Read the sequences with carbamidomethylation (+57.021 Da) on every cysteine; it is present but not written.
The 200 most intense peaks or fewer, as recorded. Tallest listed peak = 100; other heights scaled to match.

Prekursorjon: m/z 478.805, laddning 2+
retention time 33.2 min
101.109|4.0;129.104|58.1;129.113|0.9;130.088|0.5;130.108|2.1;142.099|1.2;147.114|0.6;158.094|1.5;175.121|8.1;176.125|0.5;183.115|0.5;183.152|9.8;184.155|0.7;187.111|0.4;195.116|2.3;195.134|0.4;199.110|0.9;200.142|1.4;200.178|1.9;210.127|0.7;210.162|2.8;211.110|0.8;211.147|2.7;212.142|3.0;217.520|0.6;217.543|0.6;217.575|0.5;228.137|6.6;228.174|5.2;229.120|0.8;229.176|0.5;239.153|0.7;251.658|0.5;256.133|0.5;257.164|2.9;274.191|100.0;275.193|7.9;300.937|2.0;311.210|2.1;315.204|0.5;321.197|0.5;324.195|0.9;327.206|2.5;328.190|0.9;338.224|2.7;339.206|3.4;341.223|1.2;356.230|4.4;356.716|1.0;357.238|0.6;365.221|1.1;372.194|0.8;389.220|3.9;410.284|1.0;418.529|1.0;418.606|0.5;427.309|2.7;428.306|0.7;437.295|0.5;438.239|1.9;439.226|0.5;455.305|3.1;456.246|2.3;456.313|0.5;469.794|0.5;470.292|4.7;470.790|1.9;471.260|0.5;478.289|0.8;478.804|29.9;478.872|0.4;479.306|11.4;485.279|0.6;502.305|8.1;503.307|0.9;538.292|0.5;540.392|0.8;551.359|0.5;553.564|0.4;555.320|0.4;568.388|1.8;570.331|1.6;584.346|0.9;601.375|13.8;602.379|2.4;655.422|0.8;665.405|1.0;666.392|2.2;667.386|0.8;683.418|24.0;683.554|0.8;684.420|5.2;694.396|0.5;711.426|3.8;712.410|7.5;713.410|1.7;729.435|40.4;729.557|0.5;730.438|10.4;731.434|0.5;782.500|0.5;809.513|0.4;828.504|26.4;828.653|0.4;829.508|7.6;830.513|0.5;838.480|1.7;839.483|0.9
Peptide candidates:
#1 KVQVIDVR (confident)
Mods: none; Formula: C42H77N13O12; Intensity explained: 77%; Backbone bonds with an ion: 7 of 7; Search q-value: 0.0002; Measured neutral mass: 955.595 Da; Order not fixed by the main ion series: none
Annotation: 175.121 y1, 274.191 y2, 389.220 y3, 502.305 y4, 251.658 y4^2, 601.375 y5, 729.435 y6, 365.221 y6^2, 828.504 y7, 228.174 b2, 356.230 b3, 455.305 b4, 568.388 b5, 683.418 b6, 158.094 y1-NH3, 257.164 y2-NH3, 372.194 y3-NH3, 485.279 y4-NH3, 584.346 y5-NH3, 711.426 y6-H2O, 712.410 y6-NH3, 210.162 b2-H2O, 211.147 b2-NH3, 338.224 b3-H2O, 339.206 b3-NH3, 437.295 b4-H2O, 551.359 b5-NH3, 665.405 b6-H2O, 666.392 b6-NH3, 101.109 a1, 200.178 a2, 427.309 a4, 540.392 a5, 655.422 a6, 470.292 prec-NH3^2, 478.804 prec^2, 200.142 internal VQ-CO, 228.137 internal VQ, 229.120 internal ID, 327.206 internal VQV, 328.190 internal VID, 341.223 internal QVI, 176.125 y1 M+1, 229.176 b2 M+1, 275.193 y2 M+1, 456.313 b4 M+1, 470.790 prec-NH3^2 M+1, 479.306 prec^2 M+1, 503.307 y4 M+1, 602.379 y5 M+1, 684.420 b6 M+1, 713.410 y6-NH3 M+1, 730.438 y6 M+1, 829.508 y7 M+1, 830.513 y7 M+2

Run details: Sample details: material: bacterial cells; medium: meat simulation medium; time: exponential growth phase. Proteins were cut into peptides with trypsin. The fragmentation method was HCD, and the measurements were made on Q Exactive HF-X.